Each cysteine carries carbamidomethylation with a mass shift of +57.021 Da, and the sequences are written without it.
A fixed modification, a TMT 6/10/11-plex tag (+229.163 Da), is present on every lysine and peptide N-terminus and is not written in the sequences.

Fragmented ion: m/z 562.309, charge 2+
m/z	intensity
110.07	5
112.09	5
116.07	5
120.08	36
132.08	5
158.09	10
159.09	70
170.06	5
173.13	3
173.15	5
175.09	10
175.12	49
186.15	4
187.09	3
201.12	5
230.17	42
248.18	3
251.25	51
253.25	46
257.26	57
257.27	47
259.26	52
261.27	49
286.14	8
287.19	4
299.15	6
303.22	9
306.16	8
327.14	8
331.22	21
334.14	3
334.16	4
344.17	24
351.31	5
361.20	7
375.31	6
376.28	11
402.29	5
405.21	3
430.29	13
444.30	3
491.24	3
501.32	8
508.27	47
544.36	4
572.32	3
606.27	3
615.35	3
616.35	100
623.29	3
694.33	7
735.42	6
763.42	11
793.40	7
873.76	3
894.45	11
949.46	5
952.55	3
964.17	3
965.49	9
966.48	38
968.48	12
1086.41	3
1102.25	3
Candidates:
* TVADFWR (prob. 99%)
Modifications: only the fixed ones | Calculated monoisotopic mass: 1122.6025 Da | Intensity explained: 50% | Bond coverage: 6 of 6 | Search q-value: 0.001 | Protein: protein-tyrosine-phosphatase (MGAL_10B063525, A0A8B6HSU3) | Protein positions: 856-862 | Order not shown by the fragments: none
Ions assigned:
110.07	5	unknown
112.09	5	Imm-R-NH3
116.07	5	unknown
120.08	36	Imm-F
132.08	5	unknown
158.09	10	y1-NH3
159.09	70	Imm-W
170.06	5	unknown
173.13	3	unknown
173.15	5	unknown
175.09	10	unknown
175.12	49	y1
186.15	4	unknown
187.09	3	unknown
201.12	5	unknown
230.17	42	whole tag
248.18	3	unknown
251.25	51	unknown
253.25	46	unknown
257.26	57	unknown
257.27	47	unknown
259.26	52	unknown
261.27	49	unknown
286.14	8	VAD internal
287.19	4	unknown
299.15	6	unknown
303.22	9	a1
306.16	8	FW-CO internal
327.14	8	unknown
331.22	21	b1
334.14	3	ADF internal
334.16	4	FW internal
344.17	24	y2-NH3
351.31	5	unknown
361.20	7	y2
375.31	6	unknown
376.28	11	unknown
402.29	5	a2
405.21	3	unknown
430.29	13	b2
444.30	3	unknown
491.24	3	y3-NH3
501.32	8	b3
508.27	47	y3
544.36	4	unknown
572.32	3	unknown
606.27	3	y4-NH3
615.35	3	unknown
616.35	100	b4
623.29	3	y4
694.33	7	y5
735.42	6	a5
763.42	11	b5
793.40	7	y6
873.76	3	unknown
894.45	11	unknown
949.46	5	unknown
952.55	3	unknown
964.17	3	unknown
965.49	9	unknown
966.48	38	unknown
968.48	12	unknown
1086.41	3	unknown
1102.25	3	unknown

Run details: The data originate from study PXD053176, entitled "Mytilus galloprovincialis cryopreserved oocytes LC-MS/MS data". The sample material stems from Mytilus galloprovincialis. Protein extraction, acetone precipitation, TCEP reduction, iodoacetamide alkylation, trypsin digestion, TMT10plex labelling, multiplexing and pre-fractionation into 8 fractions; LC-ESI-MS/MS on an LTQ Orbitrap Elite. Recorded for this sample: material: oocytes; multiplexed conditions: seawater control, DMSO 1.5 M, ethylene glycol 1.5 M, each cryoprotectant with flash freezing or monitored slow freezing; fraction: 6. Peptides were produced with trypsin as the protease. The instrument was LTQ Orbitrap Elite.